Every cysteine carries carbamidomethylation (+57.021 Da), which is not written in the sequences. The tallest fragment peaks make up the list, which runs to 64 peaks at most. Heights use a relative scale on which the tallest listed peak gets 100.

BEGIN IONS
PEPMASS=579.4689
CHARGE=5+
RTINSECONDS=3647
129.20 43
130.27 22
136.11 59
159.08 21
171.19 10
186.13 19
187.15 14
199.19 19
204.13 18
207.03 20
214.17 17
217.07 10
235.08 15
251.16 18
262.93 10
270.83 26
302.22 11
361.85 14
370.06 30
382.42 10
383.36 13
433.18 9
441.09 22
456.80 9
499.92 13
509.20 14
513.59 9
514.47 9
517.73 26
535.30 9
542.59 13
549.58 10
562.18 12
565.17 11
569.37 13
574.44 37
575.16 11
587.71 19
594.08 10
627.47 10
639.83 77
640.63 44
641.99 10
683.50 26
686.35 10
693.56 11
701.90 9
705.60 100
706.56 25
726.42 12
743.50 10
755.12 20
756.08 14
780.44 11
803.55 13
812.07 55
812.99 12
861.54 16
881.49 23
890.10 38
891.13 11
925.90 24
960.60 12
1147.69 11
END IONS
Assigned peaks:
y2: 204.13
y10: 1147.69
y10 2+: 574.44
y11 2+: 639.83
y12 2+: 705.60
y13 2+: 755.12
y14 2+: 812.07
y15 2+: 861.54
y16 2+: 890.10
b2: 199.19
b7: 881.49
b12 2+: 693.56
y1-H2O: 129.20
y2-H2O: 186.13
y3-NH3: 302.22
b4-H2O: 433.18
a2: 171.19
y5 or b5-H2O: 562.18
immonium Y: 136.11
immonium W: 159.08
Candidate: TPHDEWDYAGVNVMMLSEQKDKDGK (99%)
Modifications: none; Molecular formula: C124H189N33O43S2; Theoretical neutral mass: 2892.3058 Da; Precursor error: +0.8 ppm; Matched intensity: 48%; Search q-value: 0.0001; Precursor neutral mass: 2892.308 Da; Residues whose order the peaks leave open: T1-P2, H3-D7, Y8-A9, L16-D23, G24-K25

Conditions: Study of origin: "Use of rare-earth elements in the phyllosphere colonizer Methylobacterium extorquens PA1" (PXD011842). The sample was sourced from Methylorubrum extorquens PA1. Conditions of this sample: strain: PA1; material: bacterial cells. Protease for the digest: trypsin. Instrument: Orbitrap Fusion (fragmentation by HCD). The fragment scans are low resolution (about ±0.5 m/z).